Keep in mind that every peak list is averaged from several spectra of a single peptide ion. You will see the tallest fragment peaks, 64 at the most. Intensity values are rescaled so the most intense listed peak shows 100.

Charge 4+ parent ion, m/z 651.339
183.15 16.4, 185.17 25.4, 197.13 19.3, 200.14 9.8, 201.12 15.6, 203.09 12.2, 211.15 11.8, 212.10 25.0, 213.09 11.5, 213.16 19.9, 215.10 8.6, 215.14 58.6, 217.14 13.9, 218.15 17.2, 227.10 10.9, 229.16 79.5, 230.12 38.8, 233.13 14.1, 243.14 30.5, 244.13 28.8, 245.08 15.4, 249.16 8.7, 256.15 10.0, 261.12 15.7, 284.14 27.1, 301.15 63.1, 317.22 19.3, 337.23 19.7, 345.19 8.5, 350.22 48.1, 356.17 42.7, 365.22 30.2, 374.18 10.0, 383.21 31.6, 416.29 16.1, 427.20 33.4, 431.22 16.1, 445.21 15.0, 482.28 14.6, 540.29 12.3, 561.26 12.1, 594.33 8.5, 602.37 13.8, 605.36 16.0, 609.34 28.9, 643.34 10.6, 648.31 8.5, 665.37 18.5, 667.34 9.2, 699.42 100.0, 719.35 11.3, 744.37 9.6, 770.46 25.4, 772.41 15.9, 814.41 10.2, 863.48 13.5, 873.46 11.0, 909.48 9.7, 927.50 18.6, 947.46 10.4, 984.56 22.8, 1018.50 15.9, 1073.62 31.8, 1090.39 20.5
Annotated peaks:
| m/z | ion |
|---|---|
| 200.14 | y2-H2O |
| 201.12 | y2-NH3 |
| 215.14 | a2 |
| 218.15 | y2 |
| 243.14 | b2 |
| 317.22 | y3 |
| 350.22 | y6++ |
| 356.17 | b3-H2O |
| 374.18 | b3 |
| 383.21 | int(PWV) |
| 416.29 | y4 |
| 427.20 | b4-H2O |
| 445.21 | b4 |
| 482.28 | int(PWVV) |
| 540.29 | b5-H2O |
| 602.37 | y5 |
| 699.42 | y6 |
| 744.37 | b7 |
| 770.46 | y7 |
| 772.41 | y13-NH3++ |
| 873.46 | y15++ |
Sequence: EIMALADLANRYVDEQAPWVVAK
How sure: 0.99
Not ruled out: none found
PTMs: none | Calculated mass: 2601.3261 Da | Explained intensity: 40% | Bond coverage: 11 of 22 | Source protein: Methionine--tRNA ligase (metG, P00959) | Protein positions: 444-466 | Order not shown by the fragments: E1-I2, L5-D7, A9-Q16, A22-K23

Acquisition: Sample organism: Escherichia coli. Fragmentation = HCD.